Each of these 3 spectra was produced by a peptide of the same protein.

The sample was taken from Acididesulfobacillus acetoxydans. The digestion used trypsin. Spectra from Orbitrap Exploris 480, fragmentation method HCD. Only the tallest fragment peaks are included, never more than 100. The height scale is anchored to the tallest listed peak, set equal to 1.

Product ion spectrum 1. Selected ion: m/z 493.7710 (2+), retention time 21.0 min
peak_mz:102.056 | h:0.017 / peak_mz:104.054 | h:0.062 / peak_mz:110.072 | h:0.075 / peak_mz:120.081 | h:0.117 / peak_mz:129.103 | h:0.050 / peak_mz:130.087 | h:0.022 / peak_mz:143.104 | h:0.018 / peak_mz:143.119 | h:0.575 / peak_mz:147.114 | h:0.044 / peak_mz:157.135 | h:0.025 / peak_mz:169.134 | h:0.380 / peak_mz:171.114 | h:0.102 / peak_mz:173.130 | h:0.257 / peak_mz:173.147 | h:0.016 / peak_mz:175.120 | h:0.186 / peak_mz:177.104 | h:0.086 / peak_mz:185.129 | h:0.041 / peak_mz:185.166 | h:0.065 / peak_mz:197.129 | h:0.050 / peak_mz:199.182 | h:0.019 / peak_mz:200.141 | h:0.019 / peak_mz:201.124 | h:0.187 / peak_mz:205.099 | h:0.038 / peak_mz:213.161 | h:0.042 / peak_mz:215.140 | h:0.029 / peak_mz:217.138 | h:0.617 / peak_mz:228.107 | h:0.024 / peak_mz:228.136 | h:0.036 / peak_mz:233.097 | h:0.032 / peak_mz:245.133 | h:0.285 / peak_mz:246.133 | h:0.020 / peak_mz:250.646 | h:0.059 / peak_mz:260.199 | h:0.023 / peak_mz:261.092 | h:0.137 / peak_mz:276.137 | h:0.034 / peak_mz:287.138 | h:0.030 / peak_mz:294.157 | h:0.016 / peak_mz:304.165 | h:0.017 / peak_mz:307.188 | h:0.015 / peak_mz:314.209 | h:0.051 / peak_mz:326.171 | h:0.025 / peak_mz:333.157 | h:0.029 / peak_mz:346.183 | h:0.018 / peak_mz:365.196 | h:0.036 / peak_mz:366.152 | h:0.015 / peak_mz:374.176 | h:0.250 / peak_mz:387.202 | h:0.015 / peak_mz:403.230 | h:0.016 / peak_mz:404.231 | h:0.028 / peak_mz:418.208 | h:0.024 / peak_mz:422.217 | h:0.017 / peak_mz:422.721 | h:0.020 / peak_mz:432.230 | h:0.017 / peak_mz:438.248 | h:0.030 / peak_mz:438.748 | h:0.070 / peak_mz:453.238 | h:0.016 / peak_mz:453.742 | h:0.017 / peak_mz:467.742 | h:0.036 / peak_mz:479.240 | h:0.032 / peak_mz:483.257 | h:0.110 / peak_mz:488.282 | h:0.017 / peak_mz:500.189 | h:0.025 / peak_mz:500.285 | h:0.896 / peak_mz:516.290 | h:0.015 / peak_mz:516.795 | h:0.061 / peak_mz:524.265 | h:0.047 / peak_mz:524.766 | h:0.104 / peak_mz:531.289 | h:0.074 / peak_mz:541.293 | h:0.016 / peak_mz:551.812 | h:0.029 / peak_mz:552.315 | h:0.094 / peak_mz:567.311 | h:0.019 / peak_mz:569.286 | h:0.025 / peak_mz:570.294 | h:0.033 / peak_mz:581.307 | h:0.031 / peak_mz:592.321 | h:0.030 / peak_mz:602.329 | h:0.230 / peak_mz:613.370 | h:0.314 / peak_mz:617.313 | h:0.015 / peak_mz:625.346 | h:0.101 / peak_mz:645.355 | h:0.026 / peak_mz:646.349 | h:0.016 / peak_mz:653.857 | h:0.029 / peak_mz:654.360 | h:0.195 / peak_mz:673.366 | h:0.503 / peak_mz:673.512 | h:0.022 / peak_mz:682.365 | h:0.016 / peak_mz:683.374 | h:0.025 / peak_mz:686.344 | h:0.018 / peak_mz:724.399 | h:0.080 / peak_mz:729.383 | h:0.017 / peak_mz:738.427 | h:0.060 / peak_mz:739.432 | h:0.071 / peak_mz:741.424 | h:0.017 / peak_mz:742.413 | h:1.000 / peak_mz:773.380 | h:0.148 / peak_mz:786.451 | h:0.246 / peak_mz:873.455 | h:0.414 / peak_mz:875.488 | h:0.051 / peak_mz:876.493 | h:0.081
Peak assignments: y1 = 175.120, y2 = 304.165, y3 = 403.230, y4 = 500.285, y4^2 = 250.646, y5 = 613.370, y5^2 = 307.188, y6 = 742.413, y7 = 873.455, b2 = 245.133, b3 = 374.176, y2-NH3 = 287.138, y4-NH3 = 483.257, y6-H2O = 724.399, a2 = 217.138, a3 = 346.183, int(PV-CO) = 169.134, int(PV) = 197.129, int(ME-CO) = 233.097, int(ME) = 261.092, int(PVE) = 326.171, Imm-E = 102.056, Imm-M = 104.054
Top hit: IMEIPVER, 99%
Probably mixed in: GLGFAGVHIGGHNIK/3 at m/z 492.94, with y1 = 147.114, b2 = 171.114, b3 = 228.136, y2 = 260.199, b7 = 602.329, y6 = 625.346, y7 = 738.427, y8 = 875.488

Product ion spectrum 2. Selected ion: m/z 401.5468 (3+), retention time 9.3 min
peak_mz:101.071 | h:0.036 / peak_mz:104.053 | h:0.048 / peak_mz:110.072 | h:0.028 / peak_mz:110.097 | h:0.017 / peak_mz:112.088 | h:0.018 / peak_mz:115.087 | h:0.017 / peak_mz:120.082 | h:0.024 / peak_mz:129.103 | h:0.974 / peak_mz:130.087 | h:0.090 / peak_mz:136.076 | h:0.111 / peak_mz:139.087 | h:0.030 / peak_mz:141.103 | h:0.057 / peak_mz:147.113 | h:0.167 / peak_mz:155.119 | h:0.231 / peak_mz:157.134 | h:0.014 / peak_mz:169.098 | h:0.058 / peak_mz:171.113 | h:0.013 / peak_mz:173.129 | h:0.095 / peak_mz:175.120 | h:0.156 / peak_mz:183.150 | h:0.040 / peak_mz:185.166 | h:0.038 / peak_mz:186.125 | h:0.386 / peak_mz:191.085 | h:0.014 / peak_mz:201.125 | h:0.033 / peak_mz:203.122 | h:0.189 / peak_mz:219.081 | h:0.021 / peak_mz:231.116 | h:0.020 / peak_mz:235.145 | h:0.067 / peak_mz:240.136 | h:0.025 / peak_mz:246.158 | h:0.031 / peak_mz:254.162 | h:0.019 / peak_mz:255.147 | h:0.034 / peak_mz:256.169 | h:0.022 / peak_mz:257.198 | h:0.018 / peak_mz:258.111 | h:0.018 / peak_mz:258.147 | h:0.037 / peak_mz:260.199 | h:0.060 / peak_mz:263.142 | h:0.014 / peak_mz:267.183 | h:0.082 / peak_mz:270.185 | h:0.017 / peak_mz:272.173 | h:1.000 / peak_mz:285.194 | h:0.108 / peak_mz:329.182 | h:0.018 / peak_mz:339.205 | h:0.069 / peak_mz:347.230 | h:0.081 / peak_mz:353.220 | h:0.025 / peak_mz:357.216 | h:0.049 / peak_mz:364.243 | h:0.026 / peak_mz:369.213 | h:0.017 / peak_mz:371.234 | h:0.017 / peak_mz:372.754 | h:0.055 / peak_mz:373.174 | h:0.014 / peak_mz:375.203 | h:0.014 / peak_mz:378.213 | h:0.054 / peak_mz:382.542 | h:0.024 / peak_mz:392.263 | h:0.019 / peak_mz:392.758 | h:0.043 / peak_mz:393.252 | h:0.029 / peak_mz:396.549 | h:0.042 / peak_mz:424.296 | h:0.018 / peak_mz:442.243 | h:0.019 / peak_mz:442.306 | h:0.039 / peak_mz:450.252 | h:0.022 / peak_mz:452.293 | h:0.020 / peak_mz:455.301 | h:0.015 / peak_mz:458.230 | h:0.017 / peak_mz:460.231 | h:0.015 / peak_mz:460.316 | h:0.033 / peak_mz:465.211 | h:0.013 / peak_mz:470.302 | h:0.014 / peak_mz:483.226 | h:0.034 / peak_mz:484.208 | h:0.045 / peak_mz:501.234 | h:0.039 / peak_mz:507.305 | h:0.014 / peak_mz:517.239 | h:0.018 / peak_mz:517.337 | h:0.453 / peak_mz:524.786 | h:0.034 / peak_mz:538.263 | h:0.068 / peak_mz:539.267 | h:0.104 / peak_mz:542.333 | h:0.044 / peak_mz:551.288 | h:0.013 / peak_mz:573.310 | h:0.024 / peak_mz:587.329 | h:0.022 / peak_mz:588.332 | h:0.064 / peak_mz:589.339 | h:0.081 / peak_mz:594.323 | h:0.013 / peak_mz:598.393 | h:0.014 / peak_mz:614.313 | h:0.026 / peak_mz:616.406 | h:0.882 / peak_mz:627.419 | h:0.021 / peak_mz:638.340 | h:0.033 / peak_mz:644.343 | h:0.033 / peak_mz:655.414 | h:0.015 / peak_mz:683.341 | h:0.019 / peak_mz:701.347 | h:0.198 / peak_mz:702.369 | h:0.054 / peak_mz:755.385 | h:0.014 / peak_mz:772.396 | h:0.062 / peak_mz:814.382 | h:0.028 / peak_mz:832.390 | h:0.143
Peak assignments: y1 = 175.120, y2 = 272.173, y4^2 = 258.147, y5 = 644.343, y6 = 772.396, b2 = 231.116, y2-H2O = 254.162, y2-NH3 = 255.147, a2 = 203.122, Imm-Q = 101.071, Imm-M = 104.053, Imm-R-NH3 = 112.088
Top hit: VMSIQEKDPR, 98%
Probably mixed in: GKVGLSIK/2 at m/z 401.27, with y1 = 147.113, b2 = 186.125, y2 = 260.199, b3 = 285.194, y3 = 347.230, b5 = 455.301, y4 = 460.316, y5 = 517.337, b6 = 542.333, y6 = 616.406, b7 = 655.414

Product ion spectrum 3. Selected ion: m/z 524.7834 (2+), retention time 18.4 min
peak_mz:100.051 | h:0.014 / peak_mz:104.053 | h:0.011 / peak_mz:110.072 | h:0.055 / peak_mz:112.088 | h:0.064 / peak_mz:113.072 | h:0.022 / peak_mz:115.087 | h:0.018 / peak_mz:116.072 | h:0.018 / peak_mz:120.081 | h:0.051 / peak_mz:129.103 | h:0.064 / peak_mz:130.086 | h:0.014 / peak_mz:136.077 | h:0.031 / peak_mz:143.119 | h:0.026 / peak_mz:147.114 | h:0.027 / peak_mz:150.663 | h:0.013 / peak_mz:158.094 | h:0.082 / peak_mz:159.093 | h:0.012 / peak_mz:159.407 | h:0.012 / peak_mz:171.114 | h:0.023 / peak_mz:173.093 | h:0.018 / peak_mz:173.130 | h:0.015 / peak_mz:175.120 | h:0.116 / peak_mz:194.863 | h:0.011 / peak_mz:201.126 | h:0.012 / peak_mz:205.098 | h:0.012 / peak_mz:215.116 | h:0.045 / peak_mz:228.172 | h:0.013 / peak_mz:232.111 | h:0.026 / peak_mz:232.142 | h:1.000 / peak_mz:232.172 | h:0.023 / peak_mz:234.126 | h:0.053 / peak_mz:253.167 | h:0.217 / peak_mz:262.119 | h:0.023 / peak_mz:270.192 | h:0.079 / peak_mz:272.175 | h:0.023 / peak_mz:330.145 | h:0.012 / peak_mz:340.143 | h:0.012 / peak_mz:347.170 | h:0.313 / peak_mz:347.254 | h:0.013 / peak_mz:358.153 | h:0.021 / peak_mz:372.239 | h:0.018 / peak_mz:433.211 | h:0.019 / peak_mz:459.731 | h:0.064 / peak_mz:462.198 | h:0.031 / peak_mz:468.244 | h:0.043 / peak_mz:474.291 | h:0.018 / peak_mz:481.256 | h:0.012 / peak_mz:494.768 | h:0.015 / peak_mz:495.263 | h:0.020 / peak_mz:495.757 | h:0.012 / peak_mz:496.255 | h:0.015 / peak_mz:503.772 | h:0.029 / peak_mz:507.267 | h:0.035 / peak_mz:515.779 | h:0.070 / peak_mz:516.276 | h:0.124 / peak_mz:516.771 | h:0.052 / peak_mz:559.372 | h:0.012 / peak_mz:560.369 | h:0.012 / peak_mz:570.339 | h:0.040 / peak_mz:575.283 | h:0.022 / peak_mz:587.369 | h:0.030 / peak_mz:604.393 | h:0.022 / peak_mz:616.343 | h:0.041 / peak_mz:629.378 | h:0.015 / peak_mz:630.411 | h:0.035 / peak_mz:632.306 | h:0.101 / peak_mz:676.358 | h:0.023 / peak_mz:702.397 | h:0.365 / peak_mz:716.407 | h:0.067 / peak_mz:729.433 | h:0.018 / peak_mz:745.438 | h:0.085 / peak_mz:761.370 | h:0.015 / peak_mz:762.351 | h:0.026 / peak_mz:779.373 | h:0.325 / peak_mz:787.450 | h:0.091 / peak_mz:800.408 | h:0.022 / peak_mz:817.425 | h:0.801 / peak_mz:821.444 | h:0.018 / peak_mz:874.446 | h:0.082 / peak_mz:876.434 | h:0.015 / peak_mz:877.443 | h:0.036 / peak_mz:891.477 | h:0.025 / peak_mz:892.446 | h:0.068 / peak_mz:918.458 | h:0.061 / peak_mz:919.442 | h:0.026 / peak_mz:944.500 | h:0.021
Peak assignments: y1 = 175.120, y2 = 232.142, y3 = 347.170, y4 = 462.198, y5 = 575.283, y6 = 632.306, y7 = 779.373, y8^2 = 468.244, b2 = 270.192, b5 = 587.369, b6 = 702.397, b7 = 817.425, b8 = 874.446, y1-NH3 = 158.094, y2-NH3 = 215.116, y3-NH3 = 330.145, y7-H2O = 761.370, y7-NH3 = 762.351, y8-NH3^2 = 459.731, b2-NH3 = 253.167, b5-NH3 = 570.339, a5 = 559.372, precursor-H2O^2 = 515.779, precursor-NH3^2 = 516.276, int(GL-CO) = 143.119, int(GL) = 171.114, int(FG) = 205.098, int(FGLD) = 433.211, Imm-R-NH3 = 112.088, Imm-F = 120.081
Top hit: LRFGLDDGR, 99%

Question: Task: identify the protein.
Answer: RNA polymerase sigma factor SigA (sigA, A0A8S0Y4Z0).

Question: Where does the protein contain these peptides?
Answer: VMSIQEKDPR (6-15), IMEIPVER (269-276), LRFGLDDGR (344-352).

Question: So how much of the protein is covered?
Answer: Residue count: 27 covered of 395 total (7%).